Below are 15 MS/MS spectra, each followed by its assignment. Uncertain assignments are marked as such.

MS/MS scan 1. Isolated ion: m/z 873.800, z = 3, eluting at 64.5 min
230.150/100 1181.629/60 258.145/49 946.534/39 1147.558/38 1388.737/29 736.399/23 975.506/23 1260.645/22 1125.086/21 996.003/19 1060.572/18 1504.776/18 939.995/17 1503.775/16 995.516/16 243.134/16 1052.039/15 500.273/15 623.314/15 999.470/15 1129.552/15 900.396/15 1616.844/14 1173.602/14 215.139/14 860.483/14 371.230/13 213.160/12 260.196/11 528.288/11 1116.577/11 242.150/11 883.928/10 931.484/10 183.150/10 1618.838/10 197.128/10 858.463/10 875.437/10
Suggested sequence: [Carbamidomethyl]-TVLELQYVLDKLGDDEVRTDLK
How sure: 60%
Fragment annotation: 213.16 (int. VL) | 215.14 (int. LE-CO) | 230.15 (a2) | 242.15 (int. LQ) | 243.13 (int. LE) | 258.15 (b2) | 260.20 (y2) | 371.23 (b3) | 500.27 (b4) | 858.46 (y15^2) | 860.48 (y7) | 931.48 (y16-NH3^2) | 940.00 (y16^2) | 975.51 (y8) | 995.52 (y17-NH3^2) | 1060.57 (y18^2) | 1116.58 (y19-NH3^2) | 1125.09 (y19^2) | 1129.55 (y10-H2O) | 1147.56 (y10) | 1181.63 (y20^2) | 1260.65 (y11) | 1388.74 (y12) | 1503.78 (y13) | 1504.78 (y13 isotope) | 1616.84 (y14)

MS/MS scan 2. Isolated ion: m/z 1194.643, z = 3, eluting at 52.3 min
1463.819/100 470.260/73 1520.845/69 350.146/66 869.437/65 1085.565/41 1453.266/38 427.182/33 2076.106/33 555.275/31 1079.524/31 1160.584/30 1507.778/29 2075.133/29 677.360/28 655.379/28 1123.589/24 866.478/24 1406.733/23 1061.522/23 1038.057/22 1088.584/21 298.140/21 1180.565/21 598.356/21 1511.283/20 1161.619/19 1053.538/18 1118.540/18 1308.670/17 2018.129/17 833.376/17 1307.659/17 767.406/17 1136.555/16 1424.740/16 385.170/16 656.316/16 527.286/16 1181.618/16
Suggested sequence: TLLPHDPTADVFVTPAEEK[Carbamidomethyl]PIEIQWVKPEPK
How sure: 15%
Alternative assignments: TLLPHDPTADVFVTPAEEKPIEIQWVK[Carbamidomethyl]PEPK, probability 5%; TLLPHDPTADVFVTPAEEKPIE[Carbamidomethyl]IQWVKPEPK, probability 5%; TLLPHDPTADVFVTPAE[Carbamidomethyl]EKPIEIQWVKPEPK, probability 5%
These differ only in where the modification sits.
Fragment annotation, assuming the first: 298.14 (int. PAE) | 350.15 (int. PHD) | 385.17 (int. DPTA) | 427.18 (int. PAEE) | 470.26 (y4) | 598.36 (y5) | 677.36 (b6) | 767.41 (int. PIEIQW) | 866.48 (y7-NH3) | 1038.06 (y17^2) | 1061.52 (b10) | 1085.57 (y28^3) | 1088.58 (y18^2) | 1160.58 (b11) | 1307.66 (b12) | 1308.67 (b12 isotope) | 1406.73 (b13) | 1453.27 (y25^2) | 1463.82 (y12) | 1507.78 (b14) | 2075.13 (y17)

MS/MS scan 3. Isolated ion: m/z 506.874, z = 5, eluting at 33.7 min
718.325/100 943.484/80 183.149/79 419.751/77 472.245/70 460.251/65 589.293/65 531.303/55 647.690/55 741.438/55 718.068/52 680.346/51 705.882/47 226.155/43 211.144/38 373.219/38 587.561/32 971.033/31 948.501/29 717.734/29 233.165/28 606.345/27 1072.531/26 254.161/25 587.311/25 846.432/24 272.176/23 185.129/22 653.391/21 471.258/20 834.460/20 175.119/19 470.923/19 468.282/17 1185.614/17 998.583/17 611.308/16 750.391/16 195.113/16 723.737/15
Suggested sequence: ALPPLPRPPT[Phospho]PKLEPKEESPTR
How sure: 80%
Fragment annotation: 175.12 (y1) | 183.15 (int. LP-CO) | 185.13 (b2) | 195.11 (int. PP) | 211.14 (int. LP) | 226.16 (int. PK) | 254.16 (int. PR) | 373.22 (y3) | 460.25 (y4) | 468.28 (int. PKLE) | 470.92 (y12^3) | 471.26 (y12^3 isotope) | 472.25 (y8^2) | 589.29 (y5) | 680.35 (y17^3) | 705.88 (y12^2) | 750.39 (y19^3) | 846.43 (y7) | 943.48 (y8) | 971.03 (y17-H3PO4^2) | 1072.53 (y9) | 1185.61 (y10)

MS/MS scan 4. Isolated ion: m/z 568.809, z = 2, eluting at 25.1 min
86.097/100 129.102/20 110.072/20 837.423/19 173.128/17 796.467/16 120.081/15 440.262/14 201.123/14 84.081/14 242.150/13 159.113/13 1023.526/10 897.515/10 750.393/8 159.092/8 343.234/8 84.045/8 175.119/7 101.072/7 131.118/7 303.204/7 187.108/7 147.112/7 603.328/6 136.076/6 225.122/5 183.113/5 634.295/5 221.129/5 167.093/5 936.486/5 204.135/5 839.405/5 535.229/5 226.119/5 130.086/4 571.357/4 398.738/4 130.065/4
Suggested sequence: ISVSFYH[Carbamidomethyl]VK
How sure: 45%
Alternative assignments: ISVSFYHVK[Carbamidomethyl], probability 10%
These differ only in where the modification sits.
Fragment annotation, assuming the first: 84.08 (immonium K-NH3) | 86.10 (immonium L/I) | 110.07 (immonium H) | 120.08 (immonium F) | 129.10 (y1-H2O) | 130.09 (y1-NH3) | 136.08 (immonium Y) | 147.11 (y1) | 159.11 (int. SV-CO) | 173.13 (a2) | 183.11 (b2-H2O) | 187.11 (int. SV) | 201.12 (b2) | 440.26 (y3) | 603.33 (y4) | 750.39 (y5) | 837.42 (y6) | 936.49 (y7) | 1023.53 (y8)

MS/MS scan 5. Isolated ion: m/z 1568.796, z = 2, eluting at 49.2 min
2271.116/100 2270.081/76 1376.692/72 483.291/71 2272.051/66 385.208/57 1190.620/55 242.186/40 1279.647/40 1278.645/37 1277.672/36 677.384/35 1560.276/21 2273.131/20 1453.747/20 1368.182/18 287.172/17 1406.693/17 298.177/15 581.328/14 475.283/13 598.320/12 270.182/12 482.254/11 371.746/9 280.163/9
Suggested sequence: [Carbamidomethyl]-VIDPVTGKPC[Carbamidomethyl]AGTTYLESPLSSETTQLSK
How sure: 40%
Fragment annotation: 242.19 (a2) | 270.18 (b2) | 280.16 (int. PVT-H2O) | 287.17 (int. TGK) | 298.18 (int. PVT) | 385.21 (b3) | 475.28 (y4) | 482.25 (b4) | 483.29 (int. PVTGK) | 581.33 (b5) | 677.38 (y6) | 1190.62 (y11) | 1277.67 (y12) | 1278.65 (y24^2) | 1368.18 (y26-NH3^2) | 1376.69 (y26^2) | 1406.69 (y13) | 1560.28 (parent-NH3^2) | 2270.08 (y21)

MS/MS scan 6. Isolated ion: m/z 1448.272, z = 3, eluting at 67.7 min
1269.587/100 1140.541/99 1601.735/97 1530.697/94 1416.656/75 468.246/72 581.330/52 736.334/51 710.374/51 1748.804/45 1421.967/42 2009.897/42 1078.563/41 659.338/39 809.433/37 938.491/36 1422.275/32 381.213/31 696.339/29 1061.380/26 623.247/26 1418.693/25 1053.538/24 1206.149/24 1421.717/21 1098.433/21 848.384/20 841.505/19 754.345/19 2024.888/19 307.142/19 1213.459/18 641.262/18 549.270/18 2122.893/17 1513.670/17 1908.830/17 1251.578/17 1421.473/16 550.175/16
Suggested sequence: TC[Carbamidomethyl]NC[Propionamide]ETEDYGEKFDENDVITC[Carbamidomethyl]FANFESDEVELSYAK
How sure: 35%
Fragment annotation: 381.21 (y3) | 468.25 (y4) | 550.18 (b4) | 581.33 (y5) | 710.37 (y6) | 938.49 (y8) | 1061.38 (b17^2) | 1140.54 (y10) | 1251.58 (y11-H2O) | 1269.59 (y11) | 1416.66 (y12) | 1513.67 (y13-NH3) | 1530.70 (y13) | 1601.74 (y14) | 1748.80 (y15) | 1908.83 (y16) | 2009.90 (y17)

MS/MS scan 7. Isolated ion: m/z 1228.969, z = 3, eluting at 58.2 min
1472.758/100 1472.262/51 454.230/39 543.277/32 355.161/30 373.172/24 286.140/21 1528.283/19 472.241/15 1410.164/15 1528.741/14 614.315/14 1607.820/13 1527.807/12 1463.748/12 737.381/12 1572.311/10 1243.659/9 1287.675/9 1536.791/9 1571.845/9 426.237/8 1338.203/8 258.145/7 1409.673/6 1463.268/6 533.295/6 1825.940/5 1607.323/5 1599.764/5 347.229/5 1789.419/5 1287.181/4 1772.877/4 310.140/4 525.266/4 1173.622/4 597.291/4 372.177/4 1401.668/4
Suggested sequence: [Carbamidomethyl]-IDSVAAQPTATSPVVYTRPAISSFSSSGIGFGESLK
How sure: 35%
Fragment annotation: 258.15 (a2) | 286.14 (b2) | 347.23 (y3) | 355.16 (b3-H2O) | 373.17 (b3) | 454.23 (b4-H2O) | 472.24 (b4) | 525.27 (b5-H2O) | 533.30 (y5) | 543.28 (b5) | 614.32 (b6) | 737.38 (y7) | 1243.66 (y24^2) | 1463.27 (y29-H2O^2) | 1463.75 (y29-NH3^2) | 1472.26 (y29^2) | 1472.76 (y29^2 isotope) | 1607.32 (y32^2) | 1607.82 (y32^2 isotope)

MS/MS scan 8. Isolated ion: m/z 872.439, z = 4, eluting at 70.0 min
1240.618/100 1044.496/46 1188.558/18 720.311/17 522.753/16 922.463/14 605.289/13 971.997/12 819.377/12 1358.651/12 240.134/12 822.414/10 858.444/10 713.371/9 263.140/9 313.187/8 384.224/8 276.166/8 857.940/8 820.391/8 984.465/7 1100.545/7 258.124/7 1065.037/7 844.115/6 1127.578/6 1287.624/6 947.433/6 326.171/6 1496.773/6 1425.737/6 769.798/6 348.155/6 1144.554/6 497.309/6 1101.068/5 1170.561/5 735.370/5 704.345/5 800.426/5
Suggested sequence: LAQALQEDDFGVAWVEAFAK[Carbamidomethyl]PVPQVDEAETR
How sure: 90%
Fragment annotation: 258.12 (int. AW) | 276.17 (y2) | 313.19 (b3) | 348.16 (int. EAF) | 384.22 (b4) | 497.31 (b5) | 522.75 (y9^2) | 605.29 (y5) | 713.37 (y12^2) | 720.31 (y6) | 819.38 (y7) | 822.41 (y14^2) | 857.94 (y15^2) | 858.44 (y15^2 isotope) | 922.46 (y16^2) | 947.43 (y8) | 972.00 (y17^2) | 984.47 (b9) | 1044.50 (y9) | 1065.04 (y18^2) | 1100.55 (y19^2) | 1188.56 (b11) | 1240.62 (y11) | 1287.62 (b12) | 1358.65 (b13) | 1425.74 (y12) | 1496.77 (y13)

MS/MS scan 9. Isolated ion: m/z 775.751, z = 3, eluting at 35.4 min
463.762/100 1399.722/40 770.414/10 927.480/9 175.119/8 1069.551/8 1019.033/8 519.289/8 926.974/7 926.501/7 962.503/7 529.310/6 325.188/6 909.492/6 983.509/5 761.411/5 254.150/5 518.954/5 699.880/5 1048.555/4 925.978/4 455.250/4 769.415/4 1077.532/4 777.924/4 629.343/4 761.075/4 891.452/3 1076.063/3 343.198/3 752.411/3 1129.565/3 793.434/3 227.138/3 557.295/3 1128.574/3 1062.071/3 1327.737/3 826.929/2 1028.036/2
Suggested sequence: [Carbamidomethyl]-LTALAEDRPLFDGPSRPSVAR
How sure: 40%
Fragment annotation: 175.12 (y1) | 254.15 (b2-H2O) | 325.19 (b3-H2O) | 343.20 (b3) | 463.76 (y9^2) | 529.31 (y5) | 699.88 (y13^2) | 769.42 (y14-NH3^2) | 777.92 (y14^2) | 826.93 (y15-NH3^2) | 891.45 (y16-NH3^2) | 926.97 (y17-NH3^2) | 927.48 (y17-NH3^2 isotope) | 983.51 (y18-NH3^2) | 1019.03 (y19-NH3^2) | 1069.55 (y20-NH3^2) | 1076.06 (b20^2) | 1399.72 (b12)

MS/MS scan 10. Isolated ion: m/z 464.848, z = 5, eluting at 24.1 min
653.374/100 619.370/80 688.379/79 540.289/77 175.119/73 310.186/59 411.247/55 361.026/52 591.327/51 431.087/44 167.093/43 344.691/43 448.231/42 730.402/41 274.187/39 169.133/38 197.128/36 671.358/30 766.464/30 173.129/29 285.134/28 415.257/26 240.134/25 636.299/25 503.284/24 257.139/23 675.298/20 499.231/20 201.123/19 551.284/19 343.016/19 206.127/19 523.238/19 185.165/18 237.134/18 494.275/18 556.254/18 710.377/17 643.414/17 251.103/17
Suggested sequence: [Carbamidomethyl]-HFVDSHHQKPVNAIIEHVR
How sure: 30%
Alternative assignments: HFVDSH[Carbamidomethyl]HQKPVNAIIEHVR, probability 15%; HFVDSHH[Carbamidomethyl]QKPVNAIIEHVR, probability 15%; HFVD[Carbamidomethyl]SHHQKPVNAIIEHVR, probability 5%
These differ only in where the modification sits.
Fragment annotation, assuming the first: 167.09 (a1) | 175.12 (y1) | 206.13 (y3^2) | 274.19 (y2) | 411.25 (y3) | 523.24 (b8^2) | 540.29 (y4) | 556.25 (b4) | 653.37 (y5) | 766.46 (y6)

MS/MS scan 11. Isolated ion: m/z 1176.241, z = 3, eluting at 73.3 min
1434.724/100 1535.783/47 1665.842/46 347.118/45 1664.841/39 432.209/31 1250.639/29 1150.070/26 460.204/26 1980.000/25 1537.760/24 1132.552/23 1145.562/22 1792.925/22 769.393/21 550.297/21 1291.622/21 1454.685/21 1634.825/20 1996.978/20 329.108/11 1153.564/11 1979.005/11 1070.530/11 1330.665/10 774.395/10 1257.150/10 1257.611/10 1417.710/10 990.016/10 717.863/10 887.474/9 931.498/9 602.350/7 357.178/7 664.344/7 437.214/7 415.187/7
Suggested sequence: SGSDIQDYFLTGYVWSAVTPSPEHLGDEVNLK via the M+2 peak
How sure: 90%
Fragment annotation: 329.11 (b4-H2O) | 347.12 (b4) | 357.18 (int. DIQ) | 432.21 (a5) | 437.21 (int. EHLG) | 460.20 (b5) | 602.35 (y5) | 717.86 (y13^2) | 774.40 (y7) | 887.47 (y8) | 990.02 (y18^2) | 1153.56 (y10) | 1250.64 (y11) | 1417.71 (y13-NH3) | 1434.72 (y13) | 1535.78 (y14) | 1634.83 (y15) | 1792.93 (y17) | 1979.01 (y18) | 1980.00 (y18 isotope)

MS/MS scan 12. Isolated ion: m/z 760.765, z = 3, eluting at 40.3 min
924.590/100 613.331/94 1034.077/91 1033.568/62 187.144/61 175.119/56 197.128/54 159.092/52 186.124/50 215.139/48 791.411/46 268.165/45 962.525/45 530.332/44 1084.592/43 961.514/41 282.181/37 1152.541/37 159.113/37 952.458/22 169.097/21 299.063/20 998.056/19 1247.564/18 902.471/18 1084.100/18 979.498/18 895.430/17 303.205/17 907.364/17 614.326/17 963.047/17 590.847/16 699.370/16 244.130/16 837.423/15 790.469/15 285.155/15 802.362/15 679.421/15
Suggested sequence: ITAASQEH[Carbamidomethyl]GLKYPALIGNLVK
How sure: 55%
Alternative assignments: ITAASQEHGLK[Carbamidomethyl]YPALIGNLVK, probability 15%
These differ only in where the modification sits.
Fragment annotation, assuming the first: 169.10 (int. PA) | 187.14 (a2) | 197.13 (b2-H2O) | 215.14 (b2) | 244.13 (int. TAA) | 268.17 (b3-H2O) | 282.18 (int. PAL) | 285.16 (int. IGN) | 530.33 (y5) | 790.47 (y14^2) | 895.43 (b8) | 924.59 (y9) | 952.46 (b9) | 961.51 (b18^2) | 998.06 (y18^2) | 1033.57 (y19^2) | 1034.08 (y19^2 isotope) | 1084.10 (y20^2)

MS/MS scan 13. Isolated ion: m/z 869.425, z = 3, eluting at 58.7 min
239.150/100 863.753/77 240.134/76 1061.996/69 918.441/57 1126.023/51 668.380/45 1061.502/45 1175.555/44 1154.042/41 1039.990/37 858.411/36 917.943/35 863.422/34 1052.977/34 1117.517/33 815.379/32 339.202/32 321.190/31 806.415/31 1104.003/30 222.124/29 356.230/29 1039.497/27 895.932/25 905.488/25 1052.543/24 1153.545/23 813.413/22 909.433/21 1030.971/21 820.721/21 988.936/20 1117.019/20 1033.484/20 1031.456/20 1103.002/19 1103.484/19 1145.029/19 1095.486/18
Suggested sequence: QKVEGTEPTTAFNLFVGNLNFNK plus a calcium ion in place of two protons (+37.947 Da), site not determined
How sure: 40%
Fragment annotation: 239.15 (b2-H2O) | 240.13 (b2-NH3) | 339.20 (b3-NH3) | 356.23 (b3) | 806.42 (y7) | 863.42 (parent-H2O^3) | 863.75 (parent-NH3^3) | 905.49 (y8) | 1061.50 (y19^2) | 1062.00 (y19^2 isotope) | 1117.02 (y20-H2O^2) | 1117.52 (y20-NH3^2) | 1126.02 (y20^2) | 1175.56 (y21^2)

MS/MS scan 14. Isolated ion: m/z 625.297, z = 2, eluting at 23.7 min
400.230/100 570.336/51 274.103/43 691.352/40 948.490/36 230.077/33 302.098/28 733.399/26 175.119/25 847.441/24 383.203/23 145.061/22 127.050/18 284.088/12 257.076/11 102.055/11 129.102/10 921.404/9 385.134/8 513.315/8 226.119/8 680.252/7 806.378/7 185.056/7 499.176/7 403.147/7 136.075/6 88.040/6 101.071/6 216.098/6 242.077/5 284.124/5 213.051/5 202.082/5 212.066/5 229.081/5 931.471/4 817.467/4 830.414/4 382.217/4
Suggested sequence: [Carbamidomethyl]-DETNYGIPQR
How sure: 50%
Alternative assignments: D[Carbamidomethyl]ETNYGIPQR, probability 15%; DE[Carbamidomethyl]TNYGIPQR, probability 15%
These differ only in where the modification sits.
Fragment annotation, assuming the first: 88.04 (immonium D) | 101.07 (immonium Q) | 102.06 (immonium E) | 136.08 (immonium Y) | 145.06 (a1) | 175.12 (y1) | 216.10 (int. TN) | 226.12 (int. PQ) | 274.10 (a2) | 284.09 (b2-H2O) | 302.10 (b2) | 382.22 (y3-H2O) | 383.20 (y3-NH3) | 385.13 (b3-H2O) | 400.23 (y3) | 403.15 (b3) | 499.18 (b4-H2O) | 513.32 (y4) | 570.34 (y5) | 680.25 (b5) | 733.40 (y6) | 830.41 (y7-NH3) | 847.44 (y7) | 931.47 (y8-NH3) | 948.49 (y8)

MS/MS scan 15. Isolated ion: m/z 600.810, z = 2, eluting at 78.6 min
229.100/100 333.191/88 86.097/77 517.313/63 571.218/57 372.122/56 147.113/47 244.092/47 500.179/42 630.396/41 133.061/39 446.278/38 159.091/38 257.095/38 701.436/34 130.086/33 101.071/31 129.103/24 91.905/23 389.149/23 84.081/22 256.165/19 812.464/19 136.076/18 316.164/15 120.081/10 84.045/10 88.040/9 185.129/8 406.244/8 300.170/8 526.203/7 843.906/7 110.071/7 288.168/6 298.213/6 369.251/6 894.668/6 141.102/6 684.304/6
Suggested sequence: C[Pyro-carbamidomethyl]LDQALALWK
How sure: 75%
Fragment annotation: 84.05 (immonium Q-NH3) | 84.08 (immonium K-NH3) | 86.10 (immonium L/I) | 88.04 (immonium D) | 101.07 (immonium Q) | 129.10 (y1-H2O) | 130.09 (y1-NH3) | 147.11 (y1) | 159.09 (immonium W) | 185.13 (int. AL) | 229.10 (a2) | 244.09 (int. DQ) | 256.17 (int. ALA) | 257.10 (b2) | 298.21 (int. LAL) | 300.17 (int. LW) | 316.16 (y2-NH3) | 333.19 (y2) | 369.25 (int. ALAL) | 372.12 (b3) | 446.28 (y3) | 500.18 (b4) | 517.31 (y4) | 571.22 (b5) | 630.40 (y5) | 684.30 (b6) | 701.44 (y6) | 812.46 (y7-NH3)

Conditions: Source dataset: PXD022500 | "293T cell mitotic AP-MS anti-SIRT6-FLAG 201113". The sample material stems from Homo sapiens. Sample details: strain: HEK293T; material: cells; treatment: paclitaxel (mitotic arrest); time: mitosis; medium: DMEM with 10% fetal bovine serum; extract: anti-FLAG immunoprecipitation, in-gel digest. Proteolysis was carried out with trypsin. Data were collected with HCD fragmentation on Q Exactive HF.